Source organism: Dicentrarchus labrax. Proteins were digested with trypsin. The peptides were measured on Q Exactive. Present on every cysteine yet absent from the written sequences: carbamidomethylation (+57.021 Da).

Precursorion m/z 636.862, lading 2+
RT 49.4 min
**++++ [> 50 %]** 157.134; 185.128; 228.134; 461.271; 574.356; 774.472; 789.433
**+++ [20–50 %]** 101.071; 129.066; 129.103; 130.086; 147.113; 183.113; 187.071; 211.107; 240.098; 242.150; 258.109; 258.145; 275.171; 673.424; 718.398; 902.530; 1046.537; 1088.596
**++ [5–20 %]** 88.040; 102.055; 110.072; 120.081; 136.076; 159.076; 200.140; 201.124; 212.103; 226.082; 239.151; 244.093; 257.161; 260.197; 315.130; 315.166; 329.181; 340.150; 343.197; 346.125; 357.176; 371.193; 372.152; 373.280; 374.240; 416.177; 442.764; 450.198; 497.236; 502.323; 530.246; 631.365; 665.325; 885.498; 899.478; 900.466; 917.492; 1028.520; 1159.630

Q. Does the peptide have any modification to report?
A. None.

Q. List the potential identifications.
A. LAGEQTVLSVQK, probability 99%

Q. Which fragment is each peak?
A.
mz,ion
101.071,imm. Q
102.055,imm. E
129.066,internal-AG
129.103,y1-H2O
130.086,y1-NH3
147.113,y1
157.134,a2
159.076,internal-GE-CO
183.113,internal-TV-H2O
185.128,b2
187.071,internal-GE
200.140,internal-VQ-CO
201.124,internal-TV
228.134,internal-VQ
240.098,internal-EQ-H2O
242.150,b3
257.161,y2-H2O
258.109,internal-EQ
258.145,y2-NH3
275.171,y2
315.130,internal-GEQ
315.166,internal-SVQ
329.181,internal-QTV
343.197,a4
371.193,b4
374.240,y3
416.177,internal-GEQT
442.764,y8-H2O^2+
461.271,y4
574.356,y5
673.424,y6
774.472,y7
885.498,y8-NH3
899.478,b9
902.530,y8
1088.596,y10
1159.630,y11

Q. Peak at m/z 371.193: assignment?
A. Assignment for m/z 371.193: b4, i.e. the first 4 residues (LAGE), charge 1+.

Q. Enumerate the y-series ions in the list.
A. y1, y2, y3, y4, y5, y6, y7, y8, y10 and y11.

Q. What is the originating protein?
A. Transmembrane protein 109 (tmem109, A0A8P4GAE9), residues 57 to 68.